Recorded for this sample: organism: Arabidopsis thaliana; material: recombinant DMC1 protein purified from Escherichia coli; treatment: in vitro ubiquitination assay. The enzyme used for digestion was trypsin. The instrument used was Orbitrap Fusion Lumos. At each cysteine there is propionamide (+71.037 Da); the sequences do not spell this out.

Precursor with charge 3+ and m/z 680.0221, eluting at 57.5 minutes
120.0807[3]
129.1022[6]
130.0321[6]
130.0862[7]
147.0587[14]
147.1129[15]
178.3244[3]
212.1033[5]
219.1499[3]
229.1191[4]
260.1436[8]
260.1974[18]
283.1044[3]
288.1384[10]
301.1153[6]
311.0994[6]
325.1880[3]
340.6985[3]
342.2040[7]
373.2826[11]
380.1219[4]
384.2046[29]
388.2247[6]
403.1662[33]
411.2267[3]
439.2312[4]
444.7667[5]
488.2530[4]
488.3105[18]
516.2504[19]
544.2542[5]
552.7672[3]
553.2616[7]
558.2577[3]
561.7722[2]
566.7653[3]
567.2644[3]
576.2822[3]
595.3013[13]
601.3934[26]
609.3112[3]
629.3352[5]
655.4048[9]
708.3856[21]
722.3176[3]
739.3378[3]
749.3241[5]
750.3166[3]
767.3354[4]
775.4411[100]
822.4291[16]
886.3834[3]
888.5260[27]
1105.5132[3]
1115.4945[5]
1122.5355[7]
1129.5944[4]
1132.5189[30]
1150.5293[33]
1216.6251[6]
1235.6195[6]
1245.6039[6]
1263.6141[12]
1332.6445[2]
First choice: VFHPNINSN[Ammonia-loss]GSICLDILK
Reliability: moderate, 70%
Precursor neutral mass: 2037.044 Da
Fragment assignments:
120.08 immonium F
129.10 y1-H2O
130.09 y1-NH3
147.11 y1
212.10 internal PN
219.15 a2
229.12 internal LD
260.14 internal IC-CO
260.20 y2
288.14 internal IC
325.19 internal PNI
342.20 internal LDI
373.28 y3
384.20 b3
388.22 y6 2+
403.17 internal CLD
439.23 internal PNIN
444.77 y7 2+
488.25 internal SICL
488.31 y4
516.25 internal ICLD
566.77 b11-H2O 2+
567.26 b11-H2O 2+ isotope
595.30 b5
601.39 y5
708.39 b6
775.44 y6
822.43 b7
888.53 y7
1122.54 a11
1129.59 y10
1132.52 b11-H2O
1150.53 b11
1216.63 y11
1235.62 a12
1245.60 b12-H2O
1263.61 b12